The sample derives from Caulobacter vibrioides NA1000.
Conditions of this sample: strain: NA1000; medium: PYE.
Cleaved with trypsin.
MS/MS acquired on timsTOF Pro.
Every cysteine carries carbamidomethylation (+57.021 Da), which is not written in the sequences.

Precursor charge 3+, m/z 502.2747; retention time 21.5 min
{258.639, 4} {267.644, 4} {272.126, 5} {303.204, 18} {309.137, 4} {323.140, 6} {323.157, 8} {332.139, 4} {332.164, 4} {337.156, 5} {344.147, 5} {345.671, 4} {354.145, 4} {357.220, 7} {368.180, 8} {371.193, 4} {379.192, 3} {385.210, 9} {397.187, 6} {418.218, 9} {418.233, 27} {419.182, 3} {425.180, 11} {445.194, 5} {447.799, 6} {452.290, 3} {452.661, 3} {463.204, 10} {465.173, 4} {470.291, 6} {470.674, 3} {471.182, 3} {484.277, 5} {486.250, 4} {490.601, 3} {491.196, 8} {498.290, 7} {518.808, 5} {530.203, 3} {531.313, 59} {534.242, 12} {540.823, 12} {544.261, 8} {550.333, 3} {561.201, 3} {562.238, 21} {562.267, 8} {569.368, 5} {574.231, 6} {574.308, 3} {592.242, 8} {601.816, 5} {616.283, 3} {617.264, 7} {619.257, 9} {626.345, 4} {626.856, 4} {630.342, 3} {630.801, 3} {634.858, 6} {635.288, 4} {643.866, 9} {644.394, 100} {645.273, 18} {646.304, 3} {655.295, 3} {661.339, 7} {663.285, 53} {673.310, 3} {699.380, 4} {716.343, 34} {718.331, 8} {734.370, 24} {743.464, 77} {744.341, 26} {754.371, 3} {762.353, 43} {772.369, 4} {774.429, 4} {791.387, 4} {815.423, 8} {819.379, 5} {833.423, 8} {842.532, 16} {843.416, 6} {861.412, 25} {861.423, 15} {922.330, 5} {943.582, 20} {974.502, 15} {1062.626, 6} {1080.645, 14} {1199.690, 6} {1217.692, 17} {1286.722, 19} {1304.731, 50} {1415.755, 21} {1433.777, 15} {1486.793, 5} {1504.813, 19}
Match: AESHHTVVLIDGVK (confidence 99%)
Modifications: none
Monoisotopic mass: 1503.8045 Da
Mass error: -1.5 ppm
Backbone bonds with an ion: 11 of 13
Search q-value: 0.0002
Protein match: Vitamin B12 receptor (CCNA_01826, A0A0H3C7I0)
Protein positions: 107-120
Precursor neutral mass: 1503.802 Da
Order not fixed by the main ion series: G12-K14
Interpreted peaks:
int(DGV): 272.126
y3: 303.204
b6-H2O^2: 323.140
int(IDGV): 385.210
y4: 418.233
b4: 425.180
int(SHHT): 463.204
int(ESHH): 491.196
y5: 531.313
a5: 534.242
y10^2: 540.823
b5: 562.238
b11^2: 601.816
a6: 635.288
y12-H2O^2: 643.866
y6: 644.394
b6-H2O: 645.273
b6: 663.285
y7: 743.464
b7-H2O: 744.341
b7: 762.353
a8: 833.423
y8: 842.532
b8-H2O: 843.416
b8: 861.423
y9: 943.582
b9: 974.502
y10-H2O: 1062.626
y10: 1080.645
y11-H2O: 1199.690
y11: 1217.692
y12-H2O: 1286.722
y12: 1304.731
y13-H2O: 1415.755
y13: 1433.777
prec: 1504.813